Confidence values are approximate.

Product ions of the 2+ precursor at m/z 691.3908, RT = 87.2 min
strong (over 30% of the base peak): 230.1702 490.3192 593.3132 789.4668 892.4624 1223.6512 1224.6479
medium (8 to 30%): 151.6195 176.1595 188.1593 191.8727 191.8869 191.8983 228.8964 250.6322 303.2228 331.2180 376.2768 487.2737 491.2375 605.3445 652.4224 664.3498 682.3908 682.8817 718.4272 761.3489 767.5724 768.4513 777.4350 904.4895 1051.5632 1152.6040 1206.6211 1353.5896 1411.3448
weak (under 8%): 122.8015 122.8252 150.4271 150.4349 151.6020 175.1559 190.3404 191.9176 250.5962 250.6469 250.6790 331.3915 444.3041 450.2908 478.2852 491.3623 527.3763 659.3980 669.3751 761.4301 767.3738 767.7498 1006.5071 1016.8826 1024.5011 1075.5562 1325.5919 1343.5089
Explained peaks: 230.1702 -> cleaved tag, 593.3132 -> b3, 490.3192 -> y2, 892.4624 -> b6, 789.4668 -> y5, 376.2768 -> y1, 331.2180 -> b1, 682.3908 -> precursor-H2O++, 682.8817 -> precursor-NH3++, 605.3445 -> y3, 664.3498 -> b4, 904.4895 -> y6, 1051.5632 -> y7, 777.4350 -> b5, 718.4272 -> y4, 303.2228 -> a1, 450.2908 -> a2, 478.2852 -> b2, 1006.5071 -> b7
Peptide: (tmt)-TFDALDNK(tmt)
How sure: very high
Theoretical neutral mass: 1380.7655 Da | Mass error: +1.1 ppm | Cleavages seen: 7 of 7 | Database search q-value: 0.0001 | From protein: Peptide ABC transporter substrate-binding protein (BWR10_09300, A0A508YXM9) | Position in protein: 485-492 | Species: Lacticaseibacillus rhamnosus | Measured neutral mass: 1380.767 Da | Order not shown by the fragments: none

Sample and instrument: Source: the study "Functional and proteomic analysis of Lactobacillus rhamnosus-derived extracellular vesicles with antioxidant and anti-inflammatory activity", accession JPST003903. The sample was prepared from Lacticaseibacillus rhamnosus. The study compares the proteomes of naturally secreted extracellular vesicles (EVs) and artificially generated cell-derived vesicles (CDVs) from a water kefir isolate of Lactobacillus rhamnosus. The vesicle types were also compared in antioxidant and anti-inflammatory cell assays. Six samples were TMT 6-plex labelled and pooled into one LC-MS/MS run. Digested with trypsin. Dissociation method: HCD.